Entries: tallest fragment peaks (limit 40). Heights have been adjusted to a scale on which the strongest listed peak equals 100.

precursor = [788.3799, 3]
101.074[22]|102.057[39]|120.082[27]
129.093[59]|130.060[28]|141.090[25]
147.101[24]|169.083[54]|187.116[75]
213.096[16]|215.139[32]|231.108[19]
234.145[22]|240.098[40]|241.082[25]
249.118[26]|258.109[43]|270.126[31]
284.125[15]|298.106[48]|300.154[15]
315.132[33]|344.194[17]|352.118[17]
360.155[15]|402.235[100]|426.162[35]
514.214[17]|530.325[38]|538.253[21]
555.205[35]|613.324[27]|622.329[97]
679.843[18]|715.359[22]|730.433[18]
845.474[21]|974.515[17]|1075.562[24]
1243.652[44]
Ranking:
1. EGEQEFTIADPATEDTVKPASK [probable, 90%]
PTMs: none
Calculated mass: 2362.1176 Da
Matched intensity: 62%
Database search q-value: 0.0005
Species: Solanum tuberosum
Precursor neutral mass: 2362.118 Da
Order not fixed by the main ion series: E1-I8, P11-A12, D15-V17, P19-A20, S21-K22
Interpreted peaks: 102.057 a1 | 120.082 imm(F) | 215.139 int. TI | 234.145 y2 | 240.098 int. EQ-H2O | 258.109 int. EQ | 284.125 int. ADP | 298.106 b3-H2O | 300.154 int. IAD | 315.132 int. GEQ | 402.235 y4 | 426.162 b4-H2O | 514.214 int. PATED | 530.325 y5 | 555.205 b5-H2O | 613.324 y12-H2O++ | 622.329 y12++ | 679.843 y13++ | 715.359 y14++ | 845.474 y8 | 974.515 y9 | 1075.562 y10 | 1243.652 y12

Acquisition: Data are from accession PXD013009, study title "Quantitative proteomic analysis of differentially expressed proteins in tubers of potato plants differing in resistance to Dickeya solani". Organism(s): Solanum tuberosum. Experimental condition: material: tuber tissue. Enzyme used for proteolysis: trypsin. These spectra were measured on Q Exactive.